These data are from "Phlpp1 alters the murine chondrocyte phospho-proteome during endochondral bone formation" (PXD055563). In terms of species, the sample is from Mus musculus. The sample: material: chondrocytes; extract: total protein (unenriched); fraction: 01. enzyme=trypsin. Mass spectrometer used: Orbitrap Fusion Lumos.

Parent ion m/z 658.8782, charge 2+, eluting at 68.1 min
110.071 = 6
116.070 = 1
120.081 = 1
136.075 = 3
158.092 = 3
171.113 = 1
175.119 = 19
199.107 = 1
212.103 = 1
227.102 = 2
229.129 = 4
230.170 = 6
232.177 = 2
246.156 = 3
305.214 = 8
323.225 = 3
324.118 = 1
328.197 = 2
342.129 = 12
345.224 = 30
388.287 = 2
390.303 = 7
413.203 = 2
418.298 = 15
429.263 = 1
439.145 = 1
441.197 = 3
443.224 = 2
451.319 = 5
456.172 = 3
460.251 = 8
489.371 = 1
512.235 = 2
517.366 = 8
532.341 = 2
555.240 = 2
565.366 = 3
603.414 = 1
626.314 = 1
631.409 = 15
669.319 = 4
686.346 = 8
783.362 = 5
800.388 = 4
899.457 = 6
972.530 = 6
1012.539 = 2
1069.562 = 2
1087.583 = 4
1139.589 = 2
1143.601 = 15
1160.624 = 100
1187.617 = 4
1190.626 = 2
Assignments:
345.224 y3
175.119 y1
418.298 b1
631.409 b3
342.129 internal PED
305.214 tag ion
517.366 b2
460.251 y4
686.346 y6
390.303 a1
972.530 b6
899.457 y8
783.362 y7-NH3
800.388 y7
669.319 y6-NH3
229.129 y2-NH3
158.092 y1-NH3
456.172 internal NPED
441.197 internal PEDV
246.156 y2
227.102 internal PE
443.224 y4-NH3
512.235 internal PEDVA
328.197 y3-NH3
199.107 internal PE-CO
324.118 internal PED-H2O
171.113 internal VA
603.414 a3
212.103 internal NP
489.371 a2
Sequences that fit: {"(tmtpro)-LVNPEDVAR": "firm, 99%"}
Monoisotopic mass: 1315.7421 Da; Precursor mass error: -0.2 ppm; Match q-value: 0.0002; Taxon: Mus musculus; Observed mass: 1315.742 Da